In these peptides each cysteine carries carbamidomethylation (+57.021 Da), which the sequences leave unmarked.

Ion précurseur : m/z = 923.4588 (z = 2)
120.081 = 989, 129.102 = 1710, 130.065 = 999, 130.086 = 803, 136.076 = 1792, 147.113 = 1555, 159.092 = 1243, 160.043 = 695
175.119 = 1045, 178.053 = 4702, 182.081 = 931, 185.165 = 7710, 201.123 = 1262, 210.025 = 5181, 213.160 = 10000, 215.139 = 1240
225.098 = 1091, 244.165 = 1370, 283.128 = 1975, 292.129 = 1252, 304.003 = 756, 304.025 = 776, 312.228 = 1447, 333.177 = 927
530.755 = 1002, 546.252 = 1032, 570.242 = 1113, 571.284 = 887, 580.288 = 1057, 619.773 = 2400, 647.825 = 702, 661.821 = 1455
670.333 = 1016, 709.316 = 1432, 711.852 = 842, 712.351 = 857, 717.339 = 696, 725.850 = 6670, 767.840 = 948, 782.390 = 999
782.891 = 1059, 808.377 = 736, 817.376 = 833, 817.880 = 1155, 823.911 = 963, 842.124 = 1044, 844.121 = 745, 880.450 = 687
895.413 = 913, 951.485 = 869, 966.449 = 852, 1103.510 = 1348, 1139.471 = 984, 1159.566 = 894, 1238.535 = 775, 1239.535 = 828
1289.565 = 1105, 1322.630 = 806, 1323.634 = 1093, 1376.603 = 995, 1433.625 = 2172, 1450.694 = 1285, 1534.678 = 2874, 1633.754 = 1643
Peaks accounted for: -
ID: unknown
Precursor neutral mass: 1844.903 Da

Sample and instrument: Taxon: Homo sapiens. Protein digestion was performed with trypsin. The measurements used Q Exactive HF as the mass spectrometer and HCD for fragmentation.